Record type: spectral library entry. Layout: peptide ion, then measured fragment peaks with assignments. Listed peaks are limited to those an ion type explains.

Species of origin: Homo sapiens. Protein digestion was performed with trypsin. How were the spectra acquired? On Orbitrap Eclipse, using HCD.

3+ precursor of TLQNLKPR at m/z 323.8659
175.120, 16 y1; 187.143, 100 a2; 215.137, 17 b2; 272.171, 66 y2; 369.718, 97 y6-NH3²⁺; 378.231, 18 y6²⁺;
400.267, 23 y3; 434.772, 40 y7²⁺; 513.351, 35 y4; 627.392, 88 y5
Reliability: firm